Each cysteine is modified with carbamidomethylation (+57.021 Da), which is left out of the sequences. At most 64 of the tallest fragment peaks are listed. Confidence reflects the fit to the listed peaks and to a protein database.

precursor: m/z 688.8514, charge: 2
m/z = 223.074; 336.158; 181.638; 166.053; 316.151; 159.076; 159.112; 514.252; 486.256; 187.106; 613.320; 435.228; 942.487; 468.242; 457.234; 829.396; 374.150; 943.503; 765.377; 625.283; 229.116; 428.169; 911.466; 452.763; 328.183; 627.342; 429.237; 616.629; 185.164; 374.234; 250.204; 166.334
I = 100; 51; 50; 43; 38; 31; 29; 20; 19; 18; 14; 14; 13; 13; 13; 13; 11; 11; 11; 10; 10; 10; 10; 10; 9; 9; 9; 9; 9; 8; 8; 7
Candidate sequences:
1. SVELGVEDIVLGM(+15.99) | 99%
Monoisotopic mass: 1375.6905 Da; Intensity explained: 64%; Bond coverage: 9 of 12; Source protein: 2-oxoglutarate dehydrogenase, mitochondrial (KGD1, P20967); Location: 291-303
Ion assignments:
159.076: y2-CH4SO
159.112: a2
166.053: y1
187.106: b2
223.074: y2
229.116: int(VE)
316.151: b3
336.158: y3
429.237: b4
435.228: y4
468.242: b5-H2O
486.256: b5
829.396: b8
942.487: b9

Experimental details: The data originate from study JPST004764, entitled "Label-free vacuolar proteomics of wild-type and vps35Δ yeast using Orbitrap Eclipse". Sample organism: Saccharomyces cerevisiae. The digesting enzyme was trypsin. The mass spectrometer used was Orbitrap Eclipse, with HCD as the fragmentation method.